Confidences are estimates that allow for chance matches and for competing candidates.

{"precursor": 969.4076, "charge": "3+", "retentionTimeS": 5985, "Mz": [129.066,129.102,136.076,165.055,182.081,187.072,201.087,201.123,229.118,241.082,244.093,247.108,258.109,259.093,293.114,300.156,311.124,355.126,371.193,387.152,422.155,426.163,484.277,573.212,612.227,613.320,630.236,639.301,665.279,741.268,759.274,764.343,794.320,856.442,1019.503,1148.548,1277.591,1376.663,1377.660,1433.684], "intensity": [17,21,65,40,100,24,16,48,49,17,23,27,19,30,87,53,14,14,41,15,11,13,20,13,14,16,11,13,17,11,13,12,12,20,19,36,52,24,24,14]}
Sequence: DLAALEKDYEEVGMDSAEGEGEGAEEY - 99%
Modified residues: none
Calculated mass: 2905.1971 Da
Precursor mass error: +1.3 ppm
Matched intensity: 80%
Cleavages seen: 13 of 26
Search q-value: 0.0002
Protein match: Tubulin alpha chain (LOC113497986, A0A2H4WW89)
Neutral mass: 2905.201 Da
Order taken from the database: D1-L2, K7-D8, M14-E25
Fragment annotation: [(129.066, "int(GA)"), (136.076, "immonium Y"), (182.081, "y1+"), (187.072, "int(EG)"), (201.087, "int(AE)"), (201.123, "a2+"), (229.118, "b2+"), (241.082, "int(EE-H2O)"), (244.093, "int(GEG)"), (258.109, "int(AEG)"), (259.093, "int(EE)"), (293.114, "y2-H2O+"), (300.156, "b3+"), (311.124, "y2+"), (371.193, "b4+"), (387.152, "int(AEGE)"), (422.155, "y3-H2O+"), (484.277, "b5+"), (613.320, "b6+"), (639.301, "b11++"), (856.442, "b8+"), (1019.503, "b9+"), (1148.548, "b10+"), (1277.591, "b11+"), (1376.663, "b12+"), (1377.660, "b12+ iso1"), (1433.684, "b13+")]

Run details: Species sampled: Trichoplusia ni. Conditions of this sample: strain: High Five cells; material: purified recombinant human UBR4/KCMF1/CALM1 complex with copurified insect proteins; extract: HisTrap affinity and size-exclusion purification. Digest: Asp-N. Spectra were recorded on Orbitrap Exploris 480 using HCD fragmentation.